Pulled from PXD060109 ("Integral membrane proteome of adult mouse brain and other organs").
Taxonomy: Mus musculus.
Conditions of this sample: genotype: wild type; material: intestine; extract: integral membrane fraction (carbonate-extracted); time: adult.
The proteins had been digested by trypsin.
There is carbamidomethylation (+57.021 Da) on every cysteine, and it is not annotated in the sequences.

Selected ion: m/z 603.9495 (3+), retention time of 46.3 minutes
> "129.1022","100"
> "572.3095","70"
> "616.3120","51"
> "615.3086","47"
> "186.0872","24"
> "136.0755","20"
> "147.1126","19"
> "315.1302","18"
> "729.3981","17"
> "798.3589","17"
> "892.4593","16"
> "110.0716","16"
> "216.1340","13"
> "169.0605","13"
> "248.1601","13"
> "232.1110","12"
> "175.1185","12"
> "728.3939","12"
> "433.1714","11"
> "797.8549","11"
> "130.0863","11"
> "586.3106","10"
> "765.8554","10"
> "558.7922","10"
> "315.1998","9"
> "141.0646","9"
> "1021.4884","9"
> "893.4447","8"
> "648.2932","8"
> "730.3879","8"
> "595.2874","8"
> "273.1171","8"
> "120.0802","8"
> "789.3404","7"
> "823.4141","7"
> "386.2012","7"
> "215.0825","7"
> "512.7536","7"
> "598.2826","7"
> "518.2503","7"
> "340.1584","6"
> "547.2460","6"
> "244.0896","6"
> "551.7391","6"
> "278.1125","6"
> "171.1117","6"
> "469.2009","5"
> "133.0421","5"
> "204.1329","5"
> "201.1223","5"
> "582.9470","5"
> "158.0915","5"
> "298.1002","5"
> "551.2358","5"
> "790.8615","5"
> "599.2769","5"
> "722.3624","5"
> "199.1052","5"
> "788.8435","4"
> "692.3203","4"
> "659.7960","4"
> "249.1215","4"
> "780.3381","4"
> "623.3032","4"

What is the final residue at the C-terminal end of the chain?
Lysine (K).

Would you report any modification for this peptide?
Reportable modification: yes; oxidation on M12.

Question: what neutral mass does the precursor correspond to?
Mass (neutral) 1808.827 Da, computed as (m/z − 1.00728) × 3.

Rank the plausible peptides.
SKFEDNEHTVVM(+15.99)ETK 0.99

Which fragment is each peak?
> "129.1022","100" y1-H2O+
> "572.3095","70" ?
> "616.3120","51" ?
> "615.3086","47" ?
> "186.0872","24" ?
> "136.0755","20" ?
> "147.1126","19" y1+
> "315.1302","18" ?
> "729.3981","17" ?
> "798.3589","17" y13++ iso1
> "892.4593","16" ?
> "110.0716","16" H immonium
> "216.1340","13" b2+
> "169.0605","13" ?
> "248.1601","13" y2+
> "232.1110","12" ?
> "175.1185","12" ?
> "728.3939","12" ?
> "433.1714","11" ?
> "797.8549","11" y13++
> "130.0863","11" y1-NH3+
> "586.3106","10" ?
> "765.8554","10" y13-CH4SO++
> "558.7922","10" ?
> "315.1998","9" ?
> "141.0646","9" ?
> "1021.4884","9" ?
> "893.4447","8" ?
> "648.2932","8" ?
> "730.3879","8" ?
> "595.2874","8" ?
> "273.1171","8" ?
> "120.0802","8" F immonium
> "789.3404","7" y13-NH3++
> "823.4141","7" y7+
> "386.2012","7" ?
> "215.0825","7" ?
> "512.7536","7" ?
> "598.2826","7" ?
> "518.2503","7" ?
> "340.1584","6" ?
> "547.2460","6" ?
> "244.0896","6" ?
> "551.7391","6" ?
> "278.1125","6" ?
> "171.1117","6" ?
> "469.2009","5" ?
> "133.0421","5" ?
> "204.1329","5" ?
> "201.1223","5" ?
> "582.9470","5" ?
> "158.0915","5" ?
> "298.1002","5" ?
> "551.2358","5" ?
> "790.8615","5" ?
> "599.2769","5" ?
> "722.3624","5" y6+
> "199.1052","5" b2-NH3+
> "788.8435","4" y13-H2O++
> "692.3203","4" ?
> "659.7960","4" y11++
> "249.1215","4" ?
> "780.3381","4" ?
> "623.3032","4" y5+

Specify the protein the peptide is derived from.
Inositol 1,4,5-trisphosphate-gated calcium channel ITPR3 (Itpr3, P70227), residues 954 to 968.

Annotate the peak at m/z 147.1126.
The identity of the m/z 147.1126 peak is y1+: the last residue (K), charge 1+.

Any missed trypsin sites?
Uncut after K2; total 1.

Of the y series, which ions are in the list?
y1, y2, y5, y6, y7, y11 and y13.